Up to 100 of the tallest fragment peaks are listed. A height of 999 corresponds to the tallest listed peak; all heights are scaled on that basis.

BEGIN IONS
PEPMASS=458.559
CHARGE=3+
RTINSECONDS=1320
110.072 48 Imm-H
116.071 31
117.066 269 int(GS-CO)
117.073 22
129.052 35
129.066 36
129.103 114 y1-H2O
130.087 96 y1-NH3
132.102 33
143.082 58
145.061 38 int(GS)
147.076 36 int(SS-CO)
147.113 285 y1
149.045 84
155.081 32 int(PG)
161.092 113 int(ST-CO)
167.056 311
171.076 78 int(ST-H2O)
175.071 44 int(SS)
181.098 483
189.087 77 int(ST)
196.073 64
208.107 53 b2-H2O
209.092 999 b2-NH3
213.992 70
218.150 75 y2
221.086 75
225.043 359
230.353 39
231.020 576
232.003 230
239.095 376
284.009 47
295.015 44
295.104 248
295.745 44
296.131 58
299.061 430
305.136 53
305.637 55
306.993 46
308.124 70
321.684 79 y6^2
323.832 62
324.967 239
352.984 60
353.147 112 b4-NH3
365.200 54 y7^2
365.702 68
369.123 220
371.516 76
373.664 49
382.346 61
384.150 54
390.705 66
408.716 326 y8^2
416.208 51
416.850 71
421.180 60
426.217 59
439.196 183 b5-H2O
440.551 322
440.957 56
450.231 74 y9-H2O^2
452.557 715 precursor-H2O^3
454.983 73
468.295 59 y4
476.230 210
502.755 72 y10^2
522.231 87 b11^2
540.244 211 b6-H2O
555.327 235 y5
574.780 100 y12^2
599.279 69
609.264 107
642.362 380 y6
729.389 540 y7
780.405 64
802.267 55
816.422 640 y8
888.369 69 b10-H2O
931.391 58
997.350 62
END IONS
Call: QPGSSTSSSSHLAK
Estimated confidence: confident, 99%
Not ruled out: none
Formula: C55H92N18O23
Explained intensity: 50%
Source protein: ORC ubiquitin ligase 1 (OBI1, Q5W0B1)
Location: 301-314
Species: Homo sapiens
Observed mass: 1372.655 Da

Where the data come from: The sample is from Homo sapiens. Digest: trypsin. Peptides were fragmented with HCD.